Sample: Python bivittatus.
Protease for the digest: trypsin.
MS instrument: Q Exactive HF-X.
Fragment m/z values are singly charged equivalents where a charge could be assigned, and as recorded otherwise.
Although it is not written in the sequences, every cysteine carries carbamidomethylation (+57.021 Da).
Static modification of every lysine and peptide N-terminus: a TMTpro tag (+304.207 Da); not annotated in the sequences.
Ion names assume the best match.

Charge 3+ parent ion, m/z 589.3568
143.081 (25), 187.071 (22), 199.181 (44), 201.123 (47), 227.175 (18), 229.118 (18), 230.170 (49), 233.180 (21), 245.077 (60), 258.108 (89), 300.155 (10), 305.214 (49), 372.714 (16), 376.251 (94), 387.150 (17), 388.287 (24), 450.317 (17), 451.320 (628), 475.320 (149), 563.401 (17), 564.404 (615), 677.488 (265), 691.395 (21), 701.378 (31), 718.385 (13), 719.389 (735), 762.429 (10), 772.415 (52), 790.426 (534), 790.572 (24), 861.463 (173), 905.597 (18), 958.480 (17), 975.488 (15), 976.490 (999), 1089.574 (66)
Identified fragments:
* 143.081 = internal AA
* 187.071 = internal AD
* 199.181 = internal IL-CO
* 201.123 = internal DI-CO
* 227.175 = internal IL
* 229.118 = internal DI
* 245.077 = internal DE
* 258.108 = internal AAD
* 300.155 = internal ADI
* 305.214 = cleaved tag
* 376.251 = b1
* 387.150 = internal DEAA
* 451.320 = y1
* 475.320 = b2
* 564.404 = y2
* 677.488 = y3
* 691.395 = a4
* 701.378 = b4-H2O
* 719.389 = b4
* 762.429 = a5
* 772.415 = b5-H2O
* 790.426 = b5
* 790.572 = y4
* 861.463 = b6
* 905.597 = y5
* 958.480 = b7-H2O
* 976.490 = b7
* 1089.574 = b8
Best hit: AVDEAADILLK (secure, 99%)
Mods: only the fixed ones
Elemental formula: C67[13C]14H138N14[15N]4O24
Monoisotopic mass: 1765.0482 Da
Precursor error: +0.2 ppm
Bonds covered: 9 of 10
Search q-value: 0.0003
Species: Python bivittatus
Order taken from the database: D3-E4